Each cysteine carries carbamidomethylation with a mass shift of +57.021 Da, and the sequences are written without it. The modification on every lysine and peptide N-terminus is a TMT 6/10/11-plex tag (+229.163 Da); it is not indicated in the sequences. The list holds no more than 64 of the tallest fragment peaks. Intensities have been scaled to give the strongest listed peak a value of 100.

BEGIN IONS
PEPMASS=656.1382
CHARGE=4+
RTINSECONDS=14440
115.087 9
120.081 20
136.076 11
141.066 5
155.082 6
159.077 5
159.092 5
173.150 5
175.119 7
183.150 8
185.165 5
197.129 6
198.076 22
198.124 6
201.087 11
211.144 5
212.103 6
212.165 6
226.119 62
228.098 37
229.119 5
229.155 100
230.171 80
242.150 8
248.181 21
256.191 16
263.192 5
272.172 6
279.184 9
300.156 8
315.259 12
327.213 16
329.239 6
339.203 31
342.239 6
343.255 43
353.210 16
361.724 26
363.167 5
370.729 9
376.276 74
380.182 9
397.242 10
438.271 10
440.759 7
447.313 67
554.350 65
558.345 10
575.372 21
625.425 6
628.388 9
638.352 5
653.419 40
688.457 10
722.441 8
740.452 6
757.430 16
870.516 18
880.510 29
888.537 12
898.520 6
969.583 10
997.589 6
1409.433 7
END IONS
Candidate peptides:
#1 LPNVSASVPQLVEAVAELQAK, very strong
Modifications: only the fixed ones; Intensity explained: 49%; Bond coverage: 11 of 20; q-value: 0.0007; Neutral mass: 2620.524 Da; Stretches of unproven order: P2-N3, A6-S7, P9-V15, A16-E17
Labelled peaks: cleaved tag (230.171); AVA internal (242.150); VEA internal (300.156); a(1) (315.259); PQL internal (339.203); b(1) (343.255); y(1) (376.276); VPQL internal (438.271); y(2) (447.313); b(3) (554.350); y(3)-NH3 (558.345); y(3) (575.372); a(4) (625.425); PQLVEA internal (638.352); b(4) (653.419); y(4) (688.457); b(5)-H2O (722.441); b(5) (740.452); b(7)-H2O (880.510); y(6) (888.537); b(7) (898.520); b(8) (997.589)

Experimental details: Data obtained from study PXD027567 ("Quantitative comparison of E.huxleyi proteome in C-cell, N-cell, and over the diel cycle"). Material from Emiliania huxleyi was analysed. Digestion: trypsin. The instrument was Q Exactive HF, and the fragmentation method was HCD.